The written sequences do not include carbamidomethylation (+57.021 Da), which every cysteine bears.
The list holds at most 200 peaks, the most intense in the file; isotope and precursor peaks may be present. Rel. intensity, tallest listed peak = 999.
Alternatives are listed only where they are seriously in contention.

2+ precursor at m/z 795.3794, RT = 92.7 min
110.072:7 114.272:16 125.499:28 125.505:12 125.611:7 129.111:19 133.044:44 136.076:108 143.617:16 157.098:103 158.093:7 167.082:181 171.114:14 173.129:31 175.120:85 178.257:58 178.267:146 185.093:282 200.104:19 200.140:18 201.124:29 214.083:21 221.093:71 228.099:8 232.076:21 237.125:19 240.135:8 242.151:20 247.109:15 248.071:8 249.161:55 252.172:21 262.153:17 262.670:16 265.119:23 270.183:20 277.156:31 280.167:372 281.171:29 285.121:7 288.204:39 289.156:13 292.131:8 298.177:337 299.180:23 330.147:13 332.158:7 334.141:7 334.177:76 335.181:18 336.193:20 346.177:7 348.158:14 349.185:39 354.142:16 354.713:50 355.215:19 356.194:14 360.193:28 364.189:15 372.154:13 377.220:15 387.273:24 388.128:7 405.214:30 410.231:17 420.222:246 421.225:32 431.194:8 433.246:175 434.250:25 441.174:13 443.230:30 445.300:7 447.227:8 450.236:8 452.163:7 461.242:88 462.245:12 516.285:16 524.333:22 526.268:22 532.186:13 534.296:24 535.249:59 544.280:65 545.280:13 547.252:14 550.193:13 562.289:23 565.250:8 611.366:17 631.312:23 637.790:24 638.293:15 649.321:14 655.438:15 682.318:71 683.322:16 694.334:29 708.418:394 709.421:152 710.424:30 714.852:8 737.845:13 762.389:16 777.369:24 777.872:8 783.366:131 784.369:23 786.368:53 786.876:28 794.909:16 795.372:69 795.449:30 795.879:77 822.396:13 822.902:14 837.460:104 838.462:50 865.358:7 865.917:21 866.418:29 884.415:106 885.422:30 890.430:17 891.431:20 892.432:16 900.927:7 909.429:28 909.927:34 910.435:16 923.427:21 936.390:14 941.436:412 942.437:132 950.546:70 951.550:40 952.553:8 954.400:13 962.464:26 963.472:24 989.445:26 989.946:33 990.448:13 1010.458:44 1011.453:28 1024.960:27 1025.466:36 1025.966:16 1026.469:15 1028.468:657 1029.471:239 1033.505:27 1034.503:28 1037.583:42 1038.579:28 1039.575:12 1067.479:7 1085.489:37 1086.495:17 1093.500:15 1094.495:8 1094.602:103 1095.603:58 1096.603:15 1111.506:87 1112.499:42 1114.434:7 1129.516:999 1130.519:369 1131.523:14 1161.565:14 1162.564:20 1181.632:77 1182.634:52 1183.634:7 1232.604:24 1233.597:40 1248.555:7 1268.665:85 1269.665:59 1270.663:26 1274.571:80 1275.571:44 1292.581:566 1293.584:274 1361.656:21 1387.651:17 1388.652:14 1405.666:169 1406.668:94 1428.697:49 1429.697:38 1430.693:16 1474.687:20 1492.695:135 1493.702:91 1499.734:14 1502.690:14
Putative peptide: PSLYTSGTTFDASSR [almost certain, 99%]
Modified residues: none
Molecular formula: C68H104N18O26
Error: +4.6 ppm
Matched intensity: 67%
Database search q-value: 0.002
From protein: Dipeptide ABC transporter, substrate-binding protein (dppAch1, Q2KC86)
Cleavage: one end was not made by the enzyme
Order not shown by the fragments: none
Fragment matches: 175.120: y(1), 262.153: y(2), 349.185: y(3), 420.222: y(4), 535.249: y(5), 682.318: y(6), 783.366: y(7), 884.415: y(8), 941.436: y(9), 1028.468: y(10), 1129.516: y(11), 1292.581: y(12), 1405.666: y(13), 1492.695: y(14), 185.093: b(2), 298.177: b(3), 461.242: b(4), 562.289: b(5), 649.321: b(6), 158.093: y(1)-NH3, 332.158: y(3)-NH3, 923.427: y(9)-H2O, 1010.458: y(10)-H2O, 1111.506: y(11)-H2O, 1274.571: y(12)-H2O, 637.790: y(12)-H2O^2+, 1387.651: y(13)-H2O, 694.334: y(13)-H2O^2+, 1474.687: y(14)-H2O, 737.845: y(14)-H2O^2+, 167.082: b(2)-H2O, 280.167: b(3)-H2O, 443.230: b(4)-H2O, 544.280: b(5)-H2O, 631.312: b(6)-H2O, 890.430: b(9)-H2O, 157.098: a(2), 270.183: a(3), 433.246: a(4), 534.296: a(5), 786.368: precursor-H2O^2+, 173.129: SL-CO internal, 201.124: SL internal, 237.125: YT-CO internal, 247.109: YT-H2O internal, 249.161: LY-CO internal, 265.119: YT internal, 277.156: LY internal, 334.141: FDA internal, 346.177: SLY-H2O internal, 364.189: SLY internal, 136.076: immonium Y, 281.171: b(3)-H2O 13C, 299.180: b(3) 13C, 421.225: y(4) 13C, 434.250: a(4) 13C, 462.245: b(4) 13C, 545.280: b(5)-H2O 13C, 638.293: y(12)-H2O^2+ 13C, 683.322: y(6) 13C, 784.369: y(7) 13C, 786.876: precursor-H2O^2+ 13C, 885.422: y(8) 13C, 942.437: y(9) 13C, 1011.453: y(10)-H2O 13C, 1029.471: y(10) 13C, 1130.519: y(11) 13C, 1131.523: y(11) 13C2, 1275.571: y(12)-H2O 13C, 1293.584: y(12) 13C, 1388.652: y(13)-H2O 13C, 1406.668: y(13) 13C, 1493.702: y(14) 13C

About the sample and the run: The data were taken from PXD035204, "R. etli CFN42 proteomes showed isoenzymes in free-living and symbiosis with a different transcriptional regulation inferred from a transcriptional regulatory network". The sample analysed here came from Rhizobium etli CFN 42. Sample details: strain: CFN42; material: bacteroids from root nodules; setting: symbiosis with Phaseolus vulgaris; time: 18 days post-inoculation. The digesting enzyme was trypsin. The spectra come from LTQ, and fragmentation was by HCD.